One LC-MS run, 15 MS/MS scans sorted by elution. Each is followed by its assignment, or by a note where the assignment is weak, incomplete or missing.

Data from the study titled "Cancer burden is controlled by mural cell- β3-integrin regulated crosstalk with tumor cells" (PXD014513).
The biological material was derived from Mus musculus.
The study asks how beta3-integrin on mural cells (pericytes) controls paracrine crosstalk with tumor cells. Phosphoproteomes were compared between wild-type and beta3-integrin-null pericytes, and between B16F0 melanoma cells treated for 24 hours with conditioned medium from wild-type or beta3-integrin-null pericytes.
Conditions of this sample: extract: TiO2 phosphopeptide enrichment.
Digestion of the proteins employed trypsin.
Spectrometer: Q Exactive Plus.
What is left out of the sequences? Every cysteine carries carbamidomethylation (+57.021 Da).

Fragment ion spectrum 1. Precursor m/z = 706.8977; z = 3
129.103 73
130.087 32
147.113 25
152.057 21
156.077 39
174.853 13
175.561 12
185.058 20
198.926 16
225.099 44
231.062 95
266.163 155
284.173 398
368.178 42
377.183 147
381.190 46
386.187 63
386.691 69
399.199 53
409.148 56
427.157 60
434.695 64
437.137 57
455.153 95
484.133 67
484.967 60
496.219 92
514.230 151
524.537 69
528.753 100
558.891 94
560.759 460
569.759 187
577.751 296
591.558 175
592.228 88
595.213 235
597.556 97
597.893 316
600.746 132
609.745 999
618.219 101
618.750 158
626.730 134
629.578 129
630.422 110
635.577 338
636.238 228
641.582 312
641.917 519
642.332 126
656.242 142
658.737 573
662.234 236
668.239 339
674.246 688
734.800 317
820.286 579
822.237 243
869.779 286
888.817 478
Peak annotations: 147.11: y1 +K; 284.17: y2 +H; 399.20: y3 +D; 514.23: y4 +D; 386.19: y6(2+) +EK; 231.06: b2 +DD; 455.15: b4 +SH; 822.24: b7 +S(ph)AE; 129.10: y1-H2O; 130.09: y1-NH3; 266.16: y2-H2O; 381.19: y3-H2O; 496.22: y4-H2O; 377.18: y6-H2O(2+); 434.70: y7-H2O(2+); 437.14: b4-H2O; 595.21: b6-H3PO4; 427.16: a4; 674.25: precursor-H3PO4(3+)
Likeliest peptide: DDSHS(ph)AEDS(ph)EDEKDDHK - very likely / DDS(ph)HSAEDS(ph)EDEKDDHK - long shot
Too few site-determining ions to place the modification firmly.
Error: -1.1 ppm
Precursor neutral mass: 2117.671 Da
Residues the ladder does not order: S3-H4, S5-E7, D8-D11, E12-K13

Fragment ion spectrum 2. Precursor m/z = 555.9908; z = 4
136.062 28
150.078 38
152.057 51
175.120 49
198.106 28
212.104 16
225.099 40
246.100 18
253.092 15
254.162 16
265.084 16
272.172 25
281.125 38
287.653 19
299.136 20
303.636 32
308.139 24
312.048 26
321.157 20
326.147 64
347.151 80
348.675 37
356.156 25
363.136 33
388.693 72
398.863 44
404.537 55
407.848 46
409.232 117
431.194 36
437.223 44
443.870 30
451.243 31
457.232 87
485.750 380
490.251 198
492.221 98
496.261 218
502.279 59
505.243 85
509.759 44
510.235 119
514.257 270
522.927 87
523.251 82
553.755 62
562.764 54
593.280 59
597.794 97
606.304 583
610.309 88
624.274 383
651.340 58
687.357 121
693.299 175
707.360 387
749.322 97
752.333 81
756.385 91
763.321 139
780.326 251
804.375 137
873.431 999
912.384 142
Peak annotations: 175.12: y1 +R; 409.23: y3 +PH; 496.26: y4 +S; 610.31: y5 +N; 707.36: y6 +P; 225.10: b2 +HS; 326.15: b3 +T; 212.10: b4(2+) +P; 510.24: b5 +S; 624.27: b6 +N; 356.16: b7(2+) +S; 912.38: b9 +SN; 593.28: y5-NH3; 388.69: y7-H3PO4(2+); 873.43: y8-H3PO4; 437.22: y8-H3PO4(2+); 485.75: y9-H3PO4(2+); 514.26: y10-H3PO4(2+); 606.30: y12-H3PO4(2+); 308.14: b3-H2O; 492.22: b5-H2O; 303.64: b6-H2O(2+); 693.30: b7-H2O; 347.15: b7-H2O(2+); 780.33: b8-H2O; 281.13: internal-PSN-H2O; 299.14: internal-PSN
Likeliest peptide: HSTPSNSSNPSGPPS(ph)PNSPHR - near certain
Error: -0.2 ppm
Precursor neutral mass: 2219.934 Da
Residues the ladder does not order: H1-S2, S8-N9, P10-S15, P19-H20

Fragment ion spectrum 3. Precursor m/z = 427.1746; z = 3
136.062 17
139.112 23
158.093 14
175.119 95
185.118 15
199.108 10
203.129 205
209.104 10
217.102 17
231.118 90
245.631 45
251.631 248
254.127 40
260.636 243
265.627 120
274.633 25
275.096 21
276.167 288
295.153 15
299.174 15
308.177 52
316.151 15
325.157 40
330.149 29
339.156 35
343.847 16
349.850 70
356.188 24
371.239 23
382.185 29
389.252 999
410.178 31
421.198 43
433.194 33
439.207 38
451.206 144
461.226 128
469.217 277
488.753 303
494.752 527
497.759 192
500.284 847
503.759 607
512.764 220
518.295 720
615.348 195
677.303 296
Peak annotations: 175.12: y1 +R; 276.17: y2 +T; 389.25: y3 +L; 518.30: y4 +E; 615.35: y5 +P; 308.18: y5(2+); 158.09: y1-NH3; 371.24: y3-H2O; 500.28: y4-H2O; 299.17: y5-H2O(2+)
Likeliest peptide: SSRS(ph)S(ph)PELTR - long shot / SS(ph)RSS(ph)PELTR - long shot / S(ph)SRSS(ph)PELTR - long shot / S(ph)SRS(ph)SPELTR - long shot
Too few site-determining ions to place the modification firmly.
Precursor neutral mass: 1278.502 Da

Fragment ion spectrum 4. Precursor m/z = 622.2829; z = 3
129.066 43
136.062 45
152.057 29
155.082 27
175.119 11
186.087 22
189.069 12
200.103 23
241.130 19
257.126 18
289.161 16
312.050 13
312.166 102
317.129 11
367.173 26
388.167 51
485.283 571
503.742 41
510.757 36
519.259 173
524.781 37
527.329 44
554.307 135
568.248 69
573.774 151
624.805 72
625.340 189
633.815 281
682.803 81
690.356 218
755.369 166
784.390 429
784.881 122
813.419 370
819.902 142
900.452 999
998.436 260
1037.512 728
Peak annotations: 175.12: y1 +R; 289.16: y2 +N; 485.28: y4 +PV; 998.44: y9; 568.25: y10(2+) +H; 682.80: y12(2+) +TQ; 129.07: b2 +AG; 200.10: b3 +A; 257.13: b4 +G; 388.17: b5 +M; 554.31: y5-H3PO4; 625.34: y6-H3PO4; 813.42: y8-H3PO4; 900.45: y9-H3PO4; 1037.51: y10-H3PO4; 519.26: y10-H3PO4(2+); 633.82: y12-H3PO4(2+); 690.36: y13-H3PO4(2+); 784.39: y15-H3PO4(2+); 819.90: y16-H3PO4(2+); 186.09: internal-GAG; 189.07: internal-GM; 317.13: internal-GAGM; 367.17: internal-TQH
Likeliest peptide: AGAGMITQHSSTAS(ph)PVNR - near certain
Error: -1.6 ppm
Precursor neutral mass: 1863.827 Da
Residues the ladder does not order: A1-G2, T7-Q8, S10-S14, P15-V16

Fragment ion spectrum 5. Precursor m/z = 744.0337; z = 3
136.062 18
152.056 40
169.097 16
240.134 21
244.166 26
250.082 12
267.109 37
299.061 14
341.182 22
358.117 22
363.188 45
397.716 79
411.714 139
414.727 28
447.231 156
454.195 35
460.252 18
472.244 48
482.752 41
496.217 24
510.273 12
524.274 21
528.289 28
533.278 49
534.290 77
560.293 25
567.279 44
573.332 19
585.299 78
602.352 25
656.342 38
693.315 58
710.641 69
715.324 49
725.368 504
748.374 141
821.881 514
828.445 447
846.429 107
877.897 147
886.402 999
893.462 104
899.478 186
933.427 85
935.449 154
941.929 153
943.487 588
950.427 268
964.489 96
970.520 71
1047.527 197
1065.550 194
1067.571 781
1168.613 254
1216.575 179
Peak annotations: 244.17: y2 +PK; 602.35: y6; 828.45: y8 +PE; 414.73: y8(2+); 899.48: y9 +A; 970.52: y10 +A; 1067.57: y11 +P; 534.29: y11(2+); 1168.61: y12 +T; 528.29: b6; 585.30: b7 +G; 656.34: b8 +A; 496.22: b11(2+) +S(ph)PA; 510.27: b6-H2O; 725.37: b9-H3PO4; 363.19: b9-H3PO4(2+); 411.71: b10-H3PO4(2+); 893.46: b11-H3PO4; 447.23: b11-H3PO4(2+); 964.49: b12-H3PO4; 482.75: b12-H3PO4(2+); 1065.55: b13-H3PO4; 533.28: b13-H3PO4(2+); 693.32: b16-NH3(2+); 877.90: b20-H2O(2+); 169.10: internal-PA; 240.13: internal-PAA; 341.18: internal-PAAT
Likeliest peptide: RAASAAGAS(ph)PAATPAAPESGTIPK - near certain
Error: +0.1 ppm
Precursor neutral mass: 2229.079 Da
Residues the ladder does not order: R1-A6, S9-A11, P17-E18, S19-I22, P23-K24

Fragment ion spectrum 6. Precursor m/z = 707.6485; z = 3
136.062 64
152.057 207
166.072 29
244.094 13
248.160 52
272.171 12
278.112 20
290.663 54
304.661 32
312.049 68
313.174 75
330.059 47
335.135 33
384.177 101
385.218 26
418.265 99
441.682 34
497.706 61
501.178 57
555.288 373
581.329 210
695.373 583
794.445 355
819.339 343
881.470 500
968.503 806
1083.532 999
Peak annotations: 248.16: y2 +TK; 418.27: y4 +GI; 581.33: y5 +Y; 695.37: y6 +N; 794.45: y7 +V; 881.47: y8 +S; 968.50: y9 +S; 1083.53: y10 +D; 385.22: b3 +LDR; 555.29: b5-H3PO4; 244.09: internal-QD; 278.11: internal-NY; 335.14: internal-NYG; 501.18: internal-PCQD
Likeliest peptide: LDRTS(ph)PCQDSSVNYGITK - very likely / LDRT(ph)SPCQDSSVNYGITK - long shot
Too few site-determining ions to place the modification firmly.
Error: -0.4 ppm
Precursor neutral mass: 2119.924 Da
Residues the ladder does not order: L1-R3, T4-Q8, G15-I16, T17-K18

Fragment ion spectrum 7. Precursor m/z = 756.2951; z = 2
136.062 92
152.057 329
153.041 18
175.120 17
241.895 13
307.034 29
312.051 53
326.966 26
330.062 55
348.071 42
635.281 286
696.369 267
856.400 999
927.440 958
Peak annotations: 175.12: y1 +R; 696.37: y6; 856.40: y7 +C; 927.44: y8 +A; 635.28: y12-H3PO4(2+)
Likeliest peptide: GSS(ph)GSEACSSSFLR - toss-up / GSSGS(ph)EACSSSFLR - long shot / GS(ph)SGSEACSSSFLR - long shot
Too few site-determining ions to place the modification firmly.
Precursor neutral mass: 1510.576 Da

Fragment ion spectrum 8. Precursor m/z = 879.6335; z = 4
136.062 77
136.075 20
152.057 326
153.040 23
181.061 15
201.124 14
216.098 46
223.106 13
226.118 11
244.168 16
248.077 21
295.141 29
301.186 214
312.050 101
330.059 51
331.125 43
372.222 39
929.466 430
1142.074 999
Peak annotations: no assignments
Likeliest peptide: unassigned
Precursor neutral mass: 3514.505 Da

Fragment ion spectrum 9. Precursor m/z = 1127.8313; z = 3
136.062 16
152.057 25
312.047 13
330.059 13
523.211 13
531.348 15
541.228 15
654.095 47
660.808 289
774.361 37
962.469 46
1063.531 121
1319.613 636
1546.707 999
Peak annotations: 531.35: y5; 962.47: y9; 1063.53: y10 +T; 660.81: y12(2+) +PC; 1546.71: y14 +PE; 541.23: b6-NH3
Likeliest peptide: TNDGGLAAGS(ph)PAMHVASFAPEPCTDNSDSLIAK - toss-up / TNDGGLAAGSPAMHVAS(ph)FAPEPCTDNSDSLIAK - long shot
Too few site-determining ions to place the modification firmly.
Precursor neutral mass: 3380.472 Da

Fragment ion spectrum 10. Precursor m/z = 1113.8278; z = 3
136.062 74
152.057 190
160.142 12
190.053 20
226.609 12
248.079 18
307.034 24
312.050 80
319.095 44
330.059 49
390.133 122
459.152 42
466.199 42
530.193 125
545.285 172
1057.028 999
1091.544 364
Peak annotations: 1057.03: y19(2+); 190.05: b1 +(ac)-M(ox); 319.10: b2 +E; 390.13: b3 +A; 1091.54: y20-H3PO4(2+); 459.15: b4-H2O; 530.19: b5-H2O
Likeliest peptide: (ac)-M(ox)EASAAEQPSS(ph)PPPPLGDHCIHDGDFVVLK - toss-up / (ac)-M(ox)EAS(ph)AAEQPSSPPPPLGDHCIHDGDFVVLK - long shot
Too few site-determining ions to place the modification firmly.
Precursor neutral mass: 3338.462 Da

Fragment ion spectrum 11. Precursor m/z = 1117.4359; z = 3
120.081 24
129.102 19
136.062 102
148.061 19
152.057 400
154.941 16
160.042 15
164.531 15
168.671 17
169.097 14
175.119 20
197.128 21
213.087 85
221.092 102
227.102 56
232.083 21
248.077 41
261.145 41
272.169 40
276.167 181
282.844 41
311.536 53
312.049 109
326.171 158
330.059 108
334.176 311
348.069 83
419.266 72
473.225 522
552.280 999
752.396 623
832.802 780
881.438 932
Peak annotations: 175.12: y1 +R; 276.17: y2 +T; 552.28: y4 +FE; 752.40: y6 +TV; 881.44: y7 +E; 221.09: b2 +YG; 334.18: b3 +L; 120.08: imm F
Likeliest peptide: YGLLTNTEEHEEM(ox)AS(ph)QDS(ph)EEETVFETR - toss-up / YGLLT(ph)NTEEHEEM(ox)ASQDS(ph)EEETVFETR - long shot / YGLLTNT(ph)EEHEEM(ox)ASQDS(ph)EEETVFETR - long shot / YGLLT(ph)NTEEHEEM(ox)AS(ph)QDSEEETVFETR - long shot
Too few site-determining ions to place the modification firmly.
Precursor neutral mass: 3349.286 Da

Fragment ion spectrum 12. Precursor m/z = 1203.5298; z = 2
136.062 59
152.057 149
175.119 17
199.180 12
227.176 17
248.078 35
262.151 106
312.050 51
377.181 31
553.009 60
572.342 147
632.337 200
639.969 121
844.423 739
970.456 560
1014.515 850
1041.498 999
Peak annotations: 175.12: y1 +R; 262.15: y2 +S; 377.18: y3 +D; 632.34: y6 +AAL; 844.42: y8 +PD; 227.18: b2 +IL; 970.46: y10-H3PO4; 1041.50: y11-H3PO4; 199.18: a2
Likeliest peptide: ILEYNSDGDFLAGS(ph)PDAALDSR - very likely
Error: +1.1 ppm
Precursor neutral mass: 2405.045 Da
Residues the ladder does not order: E3-S14, P15-D16, A17-L19

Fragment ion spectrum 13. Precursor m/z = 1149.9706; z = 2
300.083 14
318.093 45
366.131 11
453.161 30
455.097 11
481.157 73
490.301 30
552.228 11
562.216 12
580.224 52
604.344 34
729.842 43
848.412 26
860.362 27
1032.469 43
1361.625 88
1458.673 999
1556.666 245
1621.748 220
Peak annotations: 490.30: y4; 604.34: y5 +N; 848.41: y7 +ED; 860.36: y14(2+); 318.09: b3 +DSD; 481.16: b4 +Y; 580.22: b5 +V; 1032.47: y9-H3PO4; 1361.63: y12-H3PO4; 1458.67: y13-H3PO4; 729.84: y13-H3PO4(2+); 1621.75: y14-H3PO4; 300.08: b3-H2O; 562.22: b5-H2O; 453.16: a4; 552.23: a5; 366.13: internal-SDY
Likeliest peptide: DSDYVYPSLES(ph)DEDNPVFK - likely / DSDYVYPS(ph)LESDEDNPVFK - long shot
Too few site-determining ions to place the modification firmly.
Precursor neutral mass: 2297.927 Da

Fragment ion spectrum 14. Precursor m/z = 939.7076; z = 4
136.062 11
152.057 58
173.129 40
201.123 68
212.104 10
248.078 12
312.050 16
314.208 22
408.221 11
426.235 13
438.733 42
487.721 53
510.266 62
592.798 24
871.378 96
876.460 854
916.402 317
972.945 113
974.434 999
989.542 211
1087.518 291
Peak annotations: 510.27: y4; 974.43: y8; 487.72: y8(2+); 1087.52: y9 +L; 201.12: b2 +SL; 314.21: b3 +L; 876.46: y8-H3PO4; 438.73: y8-H3PO4(2+); 989.54: y9-H3PO4; 173.13: a2; 212.10: internal-PN; 426.24: internal-QPLS
Likeliest peptide: SLLPNSSQDELMEVEKSEQPLSQVLPSLS(ph)PEHK - toss-up / SLLPNSSQDELMEVEKSEQPLSQVLPS(ph)LSPEHK - long shot
Too few site-determining ions to place the modification firmly.
Precursor neutral mass: 3754.801 Da

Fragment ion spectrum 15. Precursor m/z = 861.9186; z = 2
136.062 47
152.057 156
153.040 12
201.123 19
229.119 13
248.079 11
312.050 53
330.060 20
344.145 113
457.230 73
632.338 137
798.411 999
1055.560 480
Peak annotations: 632.34: y6; 229.12: b2 +DL; 344.15: b3 +D; 457.23: b4 +L; 798.41: y8-H3PO4; 1055.56: y11-H3PO4; 201.12: a2
Likeliest peptide: DLDLLASVPS(ph)PSSVSR - very likely
Error: -0.6 ppm
Precursor neutral mass: 1721.823 Da
Residues the ladder does not order: D1-L2, L5-S10, P11-R16